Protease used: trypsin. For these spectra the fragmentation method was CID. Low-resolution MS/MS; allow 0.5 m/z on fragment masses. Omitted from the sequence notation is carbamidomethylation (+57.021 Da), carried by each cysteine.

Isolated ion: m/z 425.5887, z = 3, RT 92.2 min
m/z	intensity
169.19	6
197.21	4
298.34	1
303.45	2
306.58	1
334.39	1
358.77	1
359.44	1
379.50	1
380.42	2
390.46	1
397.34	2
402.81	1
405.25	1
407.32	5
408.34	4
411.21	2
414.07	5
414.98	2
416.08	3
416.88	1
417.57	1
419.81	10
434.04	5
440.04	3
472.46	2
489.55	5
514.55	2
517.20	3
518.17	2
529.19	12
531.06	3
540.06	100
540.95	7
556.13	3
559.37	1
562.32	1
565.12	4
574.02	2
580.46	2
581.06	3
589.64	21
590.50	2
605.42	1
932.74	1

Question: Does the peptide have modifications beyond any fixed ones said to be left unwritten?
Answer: No, none.

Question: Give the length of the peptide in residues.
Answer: 11 residues long.

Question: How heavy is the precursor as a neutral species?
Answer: First m/z − 1.00728, then × 3: 1273.744 Da.

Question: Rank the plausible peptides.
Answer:
1. PVTVYRPTLTK [confident, 99%]

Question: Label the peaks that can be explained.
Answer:
ion	m/z
a2	169.19
b2	197.21
b7^2+	407.32
precursor-18^3+	419.81
y7^2+	440.04
y8^2+	489.55
y9^2+	540.06
b10^2+	565.12
y10-18^2+	580.46
y10^2+	589.64